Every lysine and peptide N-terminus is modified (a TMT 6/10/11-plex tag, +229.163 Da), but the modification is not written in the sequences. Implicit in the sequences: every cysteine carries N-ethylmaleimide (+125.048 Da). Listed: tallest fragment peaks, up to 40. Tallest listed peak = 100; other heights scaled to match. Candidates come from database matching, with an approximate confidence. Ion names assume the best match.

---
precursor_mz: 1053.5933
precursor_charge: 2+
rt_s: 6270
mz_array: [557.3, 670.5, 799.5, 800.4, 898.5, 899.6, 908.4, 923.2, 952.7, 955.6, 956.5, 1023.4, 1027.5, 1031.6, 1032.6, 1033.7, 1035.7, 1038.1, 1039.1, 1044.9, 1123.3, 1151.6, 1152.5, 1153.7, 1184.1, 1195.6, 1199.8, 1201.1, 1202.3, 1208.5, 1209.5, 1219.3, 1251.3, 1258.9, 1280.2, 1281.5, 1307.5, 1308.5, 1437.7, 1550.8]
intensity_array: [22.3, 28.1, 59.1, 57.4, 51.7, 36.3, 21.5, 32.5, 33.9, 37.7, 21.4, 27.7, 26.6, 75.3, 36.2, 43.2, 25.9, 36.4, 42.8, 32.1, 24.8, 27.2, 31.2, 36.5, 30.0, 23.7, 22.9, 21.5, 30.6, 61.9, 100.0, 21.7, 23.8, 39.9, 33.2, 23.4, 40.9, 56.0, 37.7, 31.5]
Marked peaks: 923.2 y7+, 1151.6 y8+ +C, 1208.5 y9+ +G, 1307.5 y10+ +V, 557.3 b3+ +LTL, 670.5 b4+ +L, 799.5 b5+ +E, 898.5 b6+ +V, 955.6 b7+ +G, 1044.9 precursor-H2O++, 899.6 b6+ M+1, 956.5 b7+ M+1
Sequences that fit:
1. LTLLEVGCGTGANFK - 0.90
Modified residues: only the fixed ones
Chemical formula: C89[13C]8H158N20[15N]2O27S
Theoretical neutral mass: 2105.1597 Da
Precursor error: +5.9 ppm
Explained intensity: 31%
Bond coverage: 6 of 14

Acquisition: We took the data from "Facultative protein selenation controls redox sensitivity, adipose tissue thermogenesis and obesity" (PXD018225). The sample is from Mus musculus. Protease for the digest: trypsin. The fragmentation method was CID, and the measurements were made on LTQ Orbitrap Velos. Fragment tolerance: 0.5 m/z.